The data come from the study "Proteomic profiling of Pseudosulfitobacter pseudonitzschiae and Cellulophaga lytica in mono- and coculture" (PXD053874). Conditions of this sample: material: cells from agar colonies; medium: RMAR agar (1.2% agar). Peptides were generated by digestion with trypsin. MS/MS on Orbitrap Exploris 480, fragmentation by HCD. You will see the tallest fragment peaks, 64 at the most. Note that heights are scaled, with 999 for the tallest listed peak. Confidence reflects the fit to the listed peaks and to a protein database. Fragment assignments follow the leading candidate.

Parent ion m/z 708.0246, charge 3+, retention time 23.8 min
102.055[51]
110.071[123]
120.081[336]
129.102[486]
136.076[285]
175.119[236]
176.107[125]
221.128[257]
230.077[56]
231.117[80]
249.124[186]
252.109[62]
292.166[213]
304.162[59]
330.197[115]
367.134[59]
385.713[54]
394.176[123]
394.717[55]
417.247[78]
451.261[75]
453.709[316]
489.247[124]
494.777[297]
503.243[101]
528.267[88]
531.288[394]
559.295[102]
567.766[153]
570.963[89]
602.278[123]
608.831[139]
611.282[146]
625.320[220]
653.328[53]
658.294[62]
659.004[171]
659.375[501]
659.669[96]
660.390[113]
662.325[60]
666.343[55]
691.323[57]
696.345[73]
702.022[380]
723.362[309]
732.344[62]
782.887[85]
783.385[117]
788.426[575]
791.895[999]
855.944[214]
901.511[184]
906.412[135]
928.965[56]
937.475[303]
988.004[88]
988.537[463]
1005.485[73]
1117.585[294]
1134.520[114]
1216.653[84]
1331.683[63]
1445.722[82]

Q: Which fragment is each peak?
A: 175.119 -> y1 +R | 304.162 -> y2 +E | 417.247 -> y3 +L | 531.288 -> y4 +N | 330.197 -> y5++ +K | 788.426 -> y6 +E | 394.717 -> y6++ | 901.511 -> y7 +L | 451.261 -> y7++ | 988.537 -> y8 +S | 494.777 -> y8++ | 1117.585 -> y9 +E | 559.295 -> y9++ | 1216.653 -> y10 +V | 608.831 -> y10++ | 1331.683 -> y11 +D | 666.343 -> y11++ | 1445.722 -> y12 +N | 723.362 -> y12++ | 791.895 -> y13++ +H | 855.944 -> y14++ +K | 570.963 -> y14+++ | 937.475 -> y15++ +Y | 625.320 -> y15+++ | 988.004 -> y16++ +T | 659.004 -> y16+++ | 249.124 -> b2 +FT | 906.412 -> b7 | 453.709 -> b7++ | 1005.485 -> b8 +V | 503.243 -> b8++ | 1134.520 -> b9 +E | 567.766 -> b9++ | 611.282 -> b10++ +S | 732.344 -> b12++ +LE | 385.713 -> y6-H2O++ | 782.887 -> y13-H2O++ | 783.385 -> y13-NH3++ | 928.965 -> y15-NH3++ | 394.176 -> b3-H2O | 602.278 -> b10-H2O++ | 221.128 -> a2 | 702.022 -> p-H2O+++ | 230.077 -> int. ND | 252.109 -> int. HN | 292.166 -> int. YK | 367.134 -> int. HND | 102.055 -> Imm-E | 110.071 -> Imm-H | 120.081 -> Imm-F | 136.076 -> Imm-Y

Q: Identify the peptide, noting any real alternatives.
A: FTYKHNDVESLEKNLER [high, 99%]